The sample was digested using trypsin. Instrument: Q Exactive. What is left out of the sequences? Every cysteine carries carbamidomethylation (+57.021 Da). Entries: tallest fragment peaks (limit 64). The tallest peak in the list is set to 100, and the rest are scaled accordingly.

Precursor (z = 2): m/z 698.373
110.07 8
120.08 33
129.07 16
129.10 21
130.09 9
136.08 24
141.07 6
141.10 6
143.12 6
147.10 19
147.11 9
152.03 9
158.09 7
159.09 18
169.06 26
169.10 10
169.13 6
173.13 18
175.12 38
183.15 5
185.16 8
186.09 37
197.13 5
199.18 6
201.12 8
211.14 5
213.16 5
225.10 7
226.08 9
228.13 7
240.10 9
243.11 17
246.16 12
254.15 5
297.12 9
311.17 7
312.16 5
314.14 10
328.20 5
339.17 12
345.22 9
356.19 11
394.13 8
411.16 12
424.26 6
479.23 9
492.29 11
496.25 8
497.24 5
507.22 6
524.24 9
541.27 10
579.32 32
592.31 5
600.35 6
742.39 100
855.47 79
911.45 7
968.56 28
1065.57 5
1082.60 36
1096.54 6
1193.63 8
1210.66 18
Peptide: GQQNLIYSFVAR
Estimated confidence: 0.99
Elemental formula: C63H98N18O18
Calculated mass: 1394.7306 Da
Matched intensity: 65%
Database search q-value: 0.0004
Measured neutral mass: 1394.731 Da
Order not fixed by the main ion series: G1-Q2
Labelled peaks: 120.08: F immonium; 136.08: Y immonium; 158.09: a2; 169.06: b2-NH3; 175.12: y1; 186.09: b2; 228.13: internal-NL; 243.11: internal-QN; 246.16: y2; 297.12: b3-NH3; 314.14: b3; 328.20: y3-NH3; 345.22: y3; 356.19: internal-QNL; 411.16: b4-NH3; 492.29: y4; 524.24: b5-NH3; 541.27: b5; 579.32: y5; 742.39: y6; 855.47: y7; 968.56: y8; 1065.57: y9-NH3; 1082.60: y9; 1193.63: y10-NH3; 1210.66: y10